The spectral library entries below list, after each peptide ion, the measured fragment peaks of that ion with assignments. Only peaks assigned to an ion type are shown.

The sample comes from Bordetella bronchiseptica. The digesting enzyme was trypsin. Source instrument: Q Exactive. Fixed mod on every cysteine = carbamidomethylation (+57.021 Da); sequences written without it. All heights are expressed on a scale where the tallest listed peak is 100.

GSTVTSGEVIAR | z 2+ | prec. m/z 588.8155
m/z 102.056 intensiteit 12 "imm. E"
m/z 112.087 intensiteit 8 "imm. R-NH3"
m/z 145.061 intensiteit 6 "b2"
m/z 158.092 intensiteit 12 "y1-NH3"
m/z 175.119 intensiteit 40 "y1"
m/z 228.098 intensiteit 67 "b3-H2O"
m/z 246.108 intensiteit 14 "b3"
m/z 246.156 intensiteit 11 "y2"
m/z 286.139 intensiteit 7 "int GEV"
m/z 327.166 intensiteit 15 "b4-H2O"
m/z 359.241 intensiteit 9 "y3"
m/z 373.172 intensiteit 6 "int SGEV"
m/z 458.310 intensiteit 10 "y4"
m/z 644.374 intensiteit 29 "y6"
m/z 731.408 intensiteit 47 "y7"
m/z 814.446 intensiteit 6 "y8-H2O"
m/z 832.454 intensiteit 100 "y8"
m/z 931.517 intensiteit 18 "y9"
Probability correct: 99%